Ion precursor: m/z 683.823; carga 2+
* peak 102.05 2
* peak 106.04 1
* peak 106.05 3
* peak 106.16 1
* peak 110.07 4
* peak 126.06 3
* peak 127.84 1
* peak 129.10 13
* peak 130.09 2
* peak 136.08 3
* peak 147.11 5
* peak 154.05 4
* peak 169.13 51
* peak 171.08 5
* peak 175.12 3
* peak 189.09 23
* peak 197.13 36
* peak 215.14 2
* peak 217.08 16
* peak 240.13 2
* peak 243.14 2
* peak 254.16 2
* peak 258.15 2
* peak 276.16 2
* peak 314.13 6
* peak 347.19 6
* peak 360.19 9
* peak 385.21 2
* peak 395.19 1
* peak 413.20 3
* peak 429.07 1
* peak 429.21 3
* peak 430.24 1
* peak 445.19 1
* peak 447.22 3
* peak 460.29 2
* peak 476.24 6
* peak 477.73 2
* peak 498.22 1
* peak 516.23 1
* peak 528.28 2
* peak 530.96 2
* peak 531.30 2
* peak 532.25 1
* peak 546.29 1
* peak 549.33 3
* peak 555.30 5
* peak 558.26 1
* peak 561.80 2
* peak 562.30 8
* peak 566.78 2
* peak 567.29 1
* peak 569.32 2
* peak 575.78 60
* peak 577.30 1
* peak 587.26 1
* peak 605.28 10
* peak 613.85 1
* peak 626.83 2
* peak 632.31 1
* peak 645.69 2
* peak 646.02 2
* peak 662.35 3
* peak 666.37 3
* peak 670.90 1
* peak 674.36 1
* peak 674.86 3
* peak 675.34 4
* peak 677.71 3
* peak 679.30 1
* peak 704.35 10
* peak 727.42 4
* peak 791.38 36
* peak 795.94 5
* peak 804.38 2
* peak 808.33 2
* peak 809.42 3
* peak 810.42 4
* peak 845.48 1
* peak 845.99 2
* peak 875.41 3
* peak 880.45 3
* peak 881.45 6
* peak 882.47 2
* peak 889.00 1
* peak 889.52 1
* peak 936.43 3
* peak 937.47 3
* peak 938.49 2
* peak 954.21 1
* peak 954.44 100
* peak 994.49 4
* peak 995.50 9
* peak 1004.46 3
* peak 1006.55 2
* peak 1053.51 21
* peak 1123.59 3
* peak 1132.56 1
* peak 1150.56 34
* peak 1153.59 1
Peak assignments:
immonium E 102.05
y1-H2O 129.10
y1-NH3 130.09
immonium Y 136.08
y1 147.11
int. PV-CO 169.13
a2 189.09
int. PV 197.13
b2 217.08
y2-H2O 258.15
y2 276.16
b3 314.13
y3 347.19
int. PVY 360.19
a4 385.21
b4-H2O 395.19
b4 413.20
int. SVEE 445.19
int. PVYS 447.22
y4 476.24
y8^2+ 477.73
int. PVYSV 546.29
b5-H2O 558.26
y10-H2O^2+ 566.78
y10^2+ 575.78
y5-H2O 587.26
y5 605.28
int. PVYSVE 675.34
y6 704.35
y7 791.38
y8-H2O 936.43
y8 954.44
y9 1053.51
y10 1150.56
ID: SEPVYSVEEAEK
Conf.: confident
Alternative assignments: none found
Modified residues: none
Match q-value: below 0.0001
From protein: Carbamoyl phosphate synthase large chain (carB, B2UPH5)
Location: 146-157
Species: Akkermansia muciniphila
Neutral mass: 1365.631 Da
Likely also present: IEKNAFSDVSVR (2+), giving y1 175.12, b2 243.14, y6 662.35, y7 809.42, y8 880.45, y9 994.49

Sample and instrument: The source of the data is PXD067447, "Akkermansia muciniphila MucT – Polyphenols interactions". Taxonomy: Akkermansia muciniphila ATCC BAA-835. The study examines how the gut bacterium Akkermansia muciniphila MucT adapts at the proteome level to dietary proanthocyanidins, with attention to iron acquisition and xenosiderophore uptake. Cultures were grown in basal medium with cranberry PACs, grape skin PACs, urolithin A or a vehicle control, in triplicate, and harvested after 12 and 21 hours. Conditions of this sample: strain: MucT (ATCC BAA-835); material: cells; medium: basal medium; treatment: vehicle control; time: 21 h. The digest was prepared with trypsin. The instrument in this experiment was Orbitrap Exploris 480; ions were fragmented by HCD.